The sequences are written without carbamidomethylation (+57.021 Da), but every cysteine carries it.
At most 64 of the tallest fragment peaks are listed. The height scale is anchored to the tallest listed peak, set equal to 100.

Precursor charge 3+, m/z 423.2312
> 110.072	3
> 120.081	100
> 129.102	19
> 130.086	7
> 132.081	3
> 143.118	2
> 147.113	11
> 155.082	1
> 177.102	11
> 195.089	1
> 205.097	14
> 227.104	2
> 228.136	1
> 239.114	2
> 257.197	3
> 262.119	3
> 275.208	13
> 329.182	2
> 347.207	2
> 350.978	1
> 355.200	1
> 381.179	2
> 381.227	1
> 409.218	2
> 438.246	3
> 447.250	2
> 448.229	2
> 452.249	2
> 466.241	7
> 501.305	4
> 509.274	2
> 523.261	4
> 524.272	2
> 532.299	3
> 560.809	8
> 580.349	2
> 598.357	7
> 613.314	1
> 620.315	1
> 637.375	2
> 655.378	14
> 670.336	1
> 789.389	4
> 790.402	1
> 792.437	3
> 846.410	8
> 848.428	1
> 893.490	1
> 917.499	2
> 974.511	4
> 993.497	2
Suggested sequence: FGGITHGPPEKK (prob. 99%)
Modified residues: none; Calculated mass: 1266.6721 Da; Error: -0.2 ppm; Source protein: Very long-chain specific acyl-CoA dehydrogenase, mitochondrial (ACADVL, P49748); Position in protein: 288-299; Organism: Homo sapiens; Precursor neutral mass: 1266.672 Da; Order taken from the database: P9-E10
Identified fragments: Imm-H 110.072, Imm-F 120.081, y1-H2O 129.102, y1-NH3 130.086, y1 147.113, internal GP 155.082, a2 177.102, internal HG 195.089, b2 205.097, internal PE 227.104, internal GGI 228.136, internal TH 239.114, y2-H2O 257.197, b3 262.119, y2 275.208, internal GGIT 329.182, y10+++ 355.200, internal GPPE 381.179, internal GITH 409.218, y8++ 447.250, internal PPEK 452.249, y4 501.305, y10++ 532.299, y11++ 560.809, y5-H2O 580.349, y5 598.357, b6 613.314, y6 655.378, b7 670.336, y7 792.437, y8 893.490

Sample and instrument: Biological source: Homo sapiens. Ions fragmented via HCD.